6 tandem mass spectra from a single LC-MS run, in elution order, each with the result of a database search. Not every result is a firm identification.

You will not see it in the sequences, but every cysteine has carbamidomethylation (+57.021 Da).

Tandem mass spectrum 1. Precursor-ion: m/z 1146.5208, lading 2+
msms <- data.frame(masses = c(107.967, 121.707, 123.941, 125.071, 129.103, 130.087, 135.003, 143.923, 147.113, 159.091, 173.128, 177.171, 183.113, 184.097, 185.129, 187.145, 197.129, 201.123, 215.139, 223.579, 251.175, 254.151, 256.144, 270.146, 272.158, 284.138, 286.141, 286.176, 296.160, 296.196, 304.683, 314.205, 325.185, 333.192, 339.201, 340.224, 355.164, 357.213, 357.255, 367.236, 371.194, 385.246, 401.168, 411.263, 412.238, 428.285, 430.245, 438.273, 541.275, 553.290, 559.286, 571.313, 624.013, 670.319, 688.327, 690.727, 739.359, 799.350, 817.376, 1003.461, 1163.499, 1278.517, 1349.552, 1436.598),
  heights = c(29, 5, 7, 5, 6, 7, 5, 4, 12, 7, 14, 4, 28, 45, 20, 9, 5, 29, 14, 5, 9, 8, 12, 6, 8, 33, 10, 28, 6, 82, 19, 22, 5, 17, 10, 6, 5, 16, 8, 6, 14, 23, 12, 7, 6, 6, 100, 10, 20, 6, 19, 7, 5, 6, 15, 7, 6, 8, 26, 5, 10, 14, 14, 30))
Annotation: 147.113 y1, 333.192 y2, 430.245 y3, 559.286 y4, 688.327 y5, 817.376 y6, 1003.461 y8, 1163.499 y9, 1278.517 y10, 1349.552 y11, 1436.598 y12, 201.123 b2, 314.205 b3, 385.246 b4, 571.313 b6, 129.103 y1-H2O, 130.087 y1-NH3, 541.275 y4-H2O, 670.319 y5-H2O, 799.350 y6-H2O, 183.113 b2-H2O, 296.196 b3-H2O, 367.236 b4-H2O, 438.273 b5-H2O, 553.290 b6-H2O, 173.128 a2, 185.129 LA internal, 187.145 TL-CO internal, 197.129 TL-H2O internal, 215.139 TL internal, 256.144 PW-CO internal, 284.138 PW internal, 286.141 GK[+100.0160] internal, 286.176 TLA internal, 357.213 TLAA internal, 371.194 LAAN[+0.9840] internal, 401.168 N[+0.9840]GK[+100.0160] internal, 159.091 immonium W
Best candidate: VTLAAN[+0.9840]GK[+100.0160]SADCSVEEEPWK
Posterior probability: 90%
Modified residues: deamidation on N6 and succinylation on K8 | Share of listed intensity explained: 75% | Neutral mass: 2291.027 Da

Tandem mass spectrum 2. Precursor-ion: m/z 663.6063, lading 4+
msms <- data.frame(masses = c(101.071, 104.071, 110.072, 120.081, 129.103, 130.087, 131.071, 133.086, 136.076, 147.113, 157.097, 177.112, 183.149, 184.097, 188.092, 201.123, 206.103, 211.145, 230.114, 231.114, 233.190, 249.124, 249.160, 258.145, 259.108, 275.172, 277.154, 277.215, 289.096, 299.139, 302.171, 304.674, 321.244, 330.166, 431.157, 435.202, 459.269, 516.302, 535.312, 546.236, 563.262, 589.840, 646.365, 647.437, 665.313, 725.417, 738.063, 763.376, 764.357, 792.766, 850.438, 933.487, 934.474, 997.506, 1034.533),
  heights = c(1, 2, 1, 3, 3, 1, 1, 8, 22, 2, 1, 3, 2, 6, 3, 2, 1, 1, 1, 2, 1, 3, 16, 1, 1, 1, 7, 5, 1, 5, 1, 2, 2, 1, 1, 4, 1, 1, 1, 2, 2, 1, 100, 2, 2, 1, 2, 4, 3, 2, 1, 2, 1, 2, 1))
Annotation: 147.113 y1, 275.172 y2, 435.202 y3, 563.262 y4, 763.376 y6, 933.487 y8, 1034.533 y9, 738.063 y18 3+, 277.154 b2, 129.103 y1-H2O, 130.087 y1-NH3, 258.145 y2-NH3, 546.236 y4-NH3, 249.160 a2, 101.071 immonium Q, 120.081 immonium F, 136.076 immonium Y
Best candidate: IYYPK[+100.0160]RPNKPLFTGLVTQCQK
Posterior probability: 20%
Runners-up: IYYPKRPNK[+100.0160]PLFTGLVTQCQK 20%
Same sequence; the site is what is uncertain.
Neutral mass: 2650.396 Da

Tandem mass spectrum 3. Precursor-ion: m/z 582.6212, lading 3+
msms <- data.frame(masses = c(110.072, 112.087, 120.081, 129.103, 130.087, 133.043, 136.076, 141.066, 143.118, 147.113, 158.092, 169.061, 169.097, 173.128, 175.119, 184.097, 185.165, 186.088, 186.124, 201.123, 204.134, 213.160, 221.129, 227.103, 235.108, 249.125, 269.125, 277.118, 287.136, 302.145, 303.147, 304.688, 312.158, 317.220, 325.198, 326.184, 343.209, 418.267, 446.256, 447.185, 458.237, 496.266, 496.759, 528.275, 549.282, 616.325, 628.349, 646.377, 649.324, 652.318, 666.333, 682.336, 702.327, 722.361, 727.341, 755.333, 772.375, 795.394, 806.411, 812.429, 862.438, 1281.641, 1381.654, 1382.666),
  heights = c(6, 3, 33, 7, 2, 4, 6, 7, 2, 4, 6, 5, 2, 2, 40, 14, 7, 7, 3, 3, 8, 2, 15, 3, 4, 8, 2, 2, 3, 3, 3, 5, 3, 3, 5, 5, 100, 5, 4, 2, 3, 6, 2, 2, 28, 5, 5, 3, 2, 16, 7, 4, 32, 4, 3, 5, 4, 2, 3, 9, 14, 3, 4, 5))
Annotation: 147.113 y1, 204.134 y2, 317.220 y3, 418.267 y4, 646.377 y5, 806.411 y6, 249.125 b2, 129.103 y1-H2O, 130.087 y1-NH3, 186.124 y2-H2O, 201.123 y4-NH3 2+, 447.185 b4-H2O, 221.129 a2, 120.081 immonium F, 133.043 immonium C(cam)
Best candidate: TFESLVDFCK[+100.0160]TLGK picked at isotope +1
Posterior probability: 75%
Neutral mass: 1744.842 Da (M+1 peak)

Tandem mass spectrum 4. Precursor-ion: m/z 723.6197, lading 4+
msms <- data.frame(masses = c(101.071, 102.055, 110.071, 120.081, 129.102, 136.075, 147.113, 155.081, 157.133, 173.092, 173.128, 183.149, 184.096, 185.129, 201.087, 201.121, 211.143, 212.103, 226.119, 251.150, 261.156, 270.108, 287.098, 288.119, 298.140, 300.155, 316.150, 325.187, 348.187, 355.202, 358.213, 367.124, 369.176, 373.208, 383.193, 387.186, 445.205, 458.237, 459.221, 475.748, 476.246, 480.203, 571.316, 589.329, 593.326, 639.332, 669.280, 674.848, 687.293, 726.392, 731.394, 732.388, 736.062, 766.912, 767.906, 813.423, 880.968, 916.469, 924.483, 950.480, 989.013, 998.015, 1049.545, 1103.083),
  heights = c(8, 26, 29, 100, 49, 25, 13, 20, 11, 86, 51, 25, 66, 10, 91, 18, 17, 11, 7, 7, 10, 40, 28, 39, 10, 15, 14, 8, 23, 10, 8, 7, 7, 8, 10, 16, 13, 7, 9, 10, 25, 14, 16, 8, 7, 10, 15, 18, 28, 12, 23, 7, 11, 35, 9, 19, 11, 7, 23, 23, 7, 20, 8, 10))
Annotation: 147.113 y1, 261.156 y2, 348.187 y3, 476.246 y4, 589.329 y5, 726.392 y6, 813.423 y7, 950.480 y8, 475.748 y8 2+, 1049.545 y9, 639.332 y11 2+, 674.848 y12 2+, 731.394 y13 2+, 766.912 y14 2+, 880.968 y15 2+, 924.483 y16 2+, 998.015 y17 2+, 1103.083 y19 2+, 201.087 b2, 288.119 b3, 687.293 b7, 129.102 y1-H2O, 458.237 y4-H2O, 459.221 y4-NH3, 571.316 y5-H2O, 989.013 y17-H2O 2+, 270.108 b3-H2O, 383.193 b4-H2O, 669.280 b7-H2O, 173.092 a2, 157.133 AL-CO internal, 183.149 PL-CO internal, 185.129 AL internal, 211.143 PL internal, 212.103 NP internal, 251.150 HI internal, 287.098 N[+0.9840]GN internal, 298.140 SK[+100.0160]-H2O internal, 300.155 K[+100.0160]A internal, 316.150 SK[+100.0160] internal, 325.187 NPL internal, 358.213 PLF internal, 369.176 SK[+100.0160]A-H2O internal, 387.186 SK[+100.0160]A internal, 101.071 immonium Q, 102.055 immonium E, 110.071 immonium H, 120.081 immonium F
Best candidate: AESLN[+0.9840]GNPLFSK[+100.0160]ALADLVHSHIQSNK
Posterior probability: 65%
Runners-up: AESLNGN[+0.9840]PLFSK[+100.0160]ALADLVHSHIQSNK 25%
Neutral mass: 2890.450 Da

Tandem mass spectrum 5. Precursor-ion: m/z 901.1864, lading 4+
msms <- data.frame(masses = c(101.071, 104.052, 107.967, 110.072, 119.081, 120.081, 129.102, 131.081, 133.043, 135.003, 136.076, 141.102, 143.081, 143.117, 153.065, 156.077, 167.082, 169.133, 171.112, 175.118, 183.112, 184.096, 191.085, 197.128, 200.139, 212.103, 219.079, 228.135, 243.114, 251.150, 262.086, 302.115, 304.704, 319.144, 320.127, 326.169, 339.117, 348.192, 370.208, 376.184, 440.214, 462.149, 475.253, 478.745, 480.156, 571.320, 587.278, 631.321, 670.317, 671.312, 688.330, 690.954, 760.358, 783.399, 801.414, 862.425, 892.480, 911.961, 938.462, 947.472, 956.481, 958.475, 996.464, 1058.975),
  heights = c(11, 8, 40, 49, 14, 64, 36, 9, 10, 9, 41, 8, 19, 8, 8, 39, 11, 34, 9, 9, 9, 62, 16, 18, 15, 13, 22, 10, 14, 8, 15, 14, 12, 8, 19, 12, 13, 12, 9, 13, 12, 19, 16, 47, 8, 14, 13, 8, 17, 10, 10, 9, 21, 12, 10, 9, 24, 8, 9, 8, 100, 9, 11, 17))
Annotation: 156.077 y1, 370.208 y3, 631.321 y5, 760.358 y6, 956.481 y8, 478.745 y8 2+, 219.079 b2, 320.127 b3, 480.156 b4, 251.150 y2-H2O, 302.115 b3-H2O, 462.149 b4-H2O, 191.085 a2, 326.169 PVE internal, 440.214 PVEN internal, 475.253 DVLF internal, 587.278 PVENF internal, 688.330 PVENFT internal, 104.052 immonium M, 110.072 immonium H, 120.081 immonium F, 133.043 immonium C(cam)
Best candidate: SMTCPSTGLEEDVLFHIGK[+100.0160]VASSVPVENFTIH
Posterior probability: 40%
Neutral mass: 3600.716 Da

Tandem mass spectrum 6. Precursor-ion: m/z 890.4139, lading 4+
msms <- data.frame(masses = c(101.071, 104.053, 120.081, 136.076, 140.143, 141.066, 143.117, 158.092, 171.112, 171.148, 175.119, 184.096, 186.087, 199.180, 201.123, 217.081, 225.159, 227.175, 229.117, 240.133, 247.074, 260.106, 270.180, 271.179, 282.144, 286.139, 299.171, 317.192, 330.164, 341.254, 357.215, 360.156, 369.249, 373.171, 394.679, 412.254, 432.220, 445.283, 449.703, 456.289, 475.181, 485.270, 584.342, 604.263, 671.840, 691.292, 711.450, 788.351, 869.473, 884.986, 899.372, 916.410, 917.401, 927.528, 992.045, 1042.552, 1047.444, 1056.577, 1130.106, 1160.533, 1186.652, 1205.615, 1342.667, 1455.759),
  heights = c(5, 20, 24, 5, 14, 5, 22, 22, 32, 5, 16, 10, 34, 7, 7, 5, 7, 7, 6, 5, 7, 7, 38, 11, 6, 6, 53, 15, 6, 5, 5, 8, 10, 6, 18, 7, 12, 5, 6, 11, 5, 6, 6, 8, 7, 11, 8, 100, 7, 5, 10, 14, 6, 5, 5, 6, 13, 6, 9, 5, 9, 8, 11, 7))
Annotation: 175.119 y1, 317.192 y3, 432.220 y4, 604.263 y6, 691.292 y7, 788.351 y8, 394.679 y8 2+, 916.410 y9, 1047.444 y10, 1160.533 y11, 171.112 b2, 270.180 b3, 369.249 b4, 584.342 b7, 869.473 b9, 158.092 y1-NH3, 449.703 y9-H2O 2+, 143.117 a2, 341.254 a4, 186.087 GAG internal, 201.123 ID-CO internal, 217.081 SE internal, 229.117 ID internal, 247.074 MD internal, 260.106 MQ internal, 286.139 GK[+100.0160] internal, 330.164 SEL internal, 360.156 K[+100.0160]M internal, 373.171 SGID internal, 475.181 DLMD internal, 101.071 immonium Q, 104.053 immonium M, 120.081 immonium F
Best candidate: AVVVSGAGK[+100.0160]MFTSGIDLMDMASELMQPSGDDAAR picked at isotope +1
Posterior probability: 40%
Neutral mass: 3557.626 Da (M+1 peak)

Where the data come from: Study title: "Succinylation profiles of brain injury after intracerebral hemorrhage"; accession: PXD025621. In terms of species, the sample is from Mus musculus. The study asks how lysine succinylation of brain proteins changes after intracerebral hemorrhage in mice. Hemorrhage was induced by collagenase injection into the left striatum, with saline-injected sham controls. Brain tissue was taken 3 days later for label-free quantitative succinylproteomics, with three biological replicates per group. For digestion, trypsin was used. The spectra come from Q Exactive HF, and fragmentation was by HCD.